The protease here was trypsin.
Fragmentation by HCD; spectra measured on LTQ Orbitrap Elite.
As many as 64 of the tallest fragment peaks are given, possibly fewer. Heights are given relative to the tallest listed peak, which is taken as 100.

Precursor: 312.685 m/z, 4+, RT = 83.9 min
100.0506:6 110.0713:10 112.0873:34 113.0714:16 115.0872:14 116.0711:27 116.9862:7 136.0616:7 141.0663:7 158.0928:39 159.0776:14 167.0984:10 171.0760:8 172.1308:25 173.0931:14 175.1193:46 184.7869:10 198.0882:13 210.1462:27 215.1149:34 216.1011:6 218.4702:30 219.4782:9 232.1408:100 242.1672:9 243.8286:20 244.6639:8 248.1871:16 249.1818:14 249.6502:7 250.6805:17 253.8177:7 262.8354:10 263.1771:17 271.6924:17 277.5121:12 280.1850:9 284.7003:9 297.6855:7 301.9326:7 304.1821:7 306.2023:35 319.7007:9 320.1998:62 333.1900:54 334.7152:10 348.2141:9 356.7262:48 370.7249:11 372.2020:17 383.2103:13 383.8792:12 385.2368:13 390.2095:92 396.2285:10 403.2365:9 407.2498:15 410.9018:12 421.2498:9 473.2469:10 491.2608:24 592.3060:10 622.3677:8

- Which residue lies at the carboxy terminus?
  R = arginine.

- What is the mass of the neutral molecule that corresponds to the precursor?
  Subtract 1.00728 from the m/z and multiply the result by 4: 1246.711 Da.

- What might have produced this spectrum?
  [TMT6plex]-RRNTTGTGR 99%

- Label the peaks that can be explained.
  112.0873 = imm R-NH3 | 141.0663 = internal TG-H2O | 158.0928 = y1-NH3 | 159.0776 = internal TG | 167.0984 = y3++ | 175.1193 = y1 | 198.0882 = internal NT-H2O | 215.1149 = y2-NH3 | 216.1011 = internal NT | 219.4782 = b3+++ | 232.1408 = y2 | 263.1771 = b2-NH3++ | 271.6924 = b2++ | 320.1998 = b3-NH3++ | 333.1900 = y3 | 370.7249 = b4-NH3++ | 372.2020 = y4-H2O | 390.2095 = y4 | 421.2498 = b5-NH3++ | 473.2469 = y5-H2O | 491.2608 = y5 | 592.3060 = y6

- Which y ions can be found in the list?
  y1, y2, y3, y4, y5 and y6.

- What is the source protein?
  Large ribosomal subunit protein eL37 (Rpl37, Q9D823), residues 55 to 63.

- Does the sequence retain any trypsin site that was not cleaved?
  2 missed, following R1 and R2.